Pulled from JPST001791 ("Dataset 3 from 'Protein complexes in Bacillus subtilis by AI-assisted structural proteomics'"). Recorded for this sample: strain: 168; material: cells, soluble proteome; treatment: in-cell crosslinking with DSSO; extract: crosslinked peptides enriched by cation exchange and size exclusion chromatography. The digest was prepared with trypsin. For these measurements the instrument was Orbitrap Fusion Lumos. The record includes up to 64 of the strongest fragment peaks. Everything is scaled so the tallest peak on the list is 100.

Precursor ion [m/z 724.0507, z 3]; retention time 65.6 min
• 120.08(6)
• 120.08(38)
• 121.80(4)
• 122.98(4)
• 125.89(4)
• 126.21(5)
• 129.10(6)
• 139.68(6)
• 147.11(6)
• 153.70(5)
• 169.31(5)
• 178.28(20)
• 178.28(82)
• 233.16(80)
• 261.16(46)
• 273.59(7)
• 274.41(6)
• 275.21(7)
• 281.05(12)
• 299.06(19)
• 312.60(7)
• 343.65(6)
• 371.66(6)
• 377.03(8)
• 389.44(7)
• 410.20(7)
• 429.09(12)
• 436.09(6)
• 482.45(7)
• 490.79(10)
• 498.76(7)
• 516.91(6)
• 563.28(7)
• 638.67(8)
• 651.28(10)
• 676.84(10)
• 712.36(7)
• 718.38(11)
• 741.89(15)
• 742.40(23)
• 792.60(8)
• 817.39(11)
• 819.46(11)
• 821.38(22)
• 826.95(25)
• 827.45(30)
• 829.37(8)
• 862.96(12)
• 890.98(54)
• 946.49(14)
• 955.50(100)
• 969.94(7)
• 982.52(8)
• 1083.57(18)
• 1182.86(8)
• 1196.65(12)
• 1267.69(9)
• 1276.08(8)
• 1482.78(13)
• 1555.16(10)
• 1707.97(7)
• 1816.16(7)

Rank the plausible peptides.
FLEGAGLSQAITYSLTNEKK
Reliability: 99%

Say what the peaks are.
immonium F at 120.08, y1-H2O at 129.10, y1 at 147.11, a2 at 233.16, b2 at 261.16, y2 at 275.21, y13++ at 741.89, y13++ M+1 at 742.40, y7 at 819.46, y15++ at 826.95, y15++ M+1 at 827.45, y17++ at 890.98, y18-H2O++ at 946.49, y18++ at 955.50, y8 at 982.52, y9 at 1083.57, y10 at 1196.65, y11 at 1267.69, y13 at 1482.78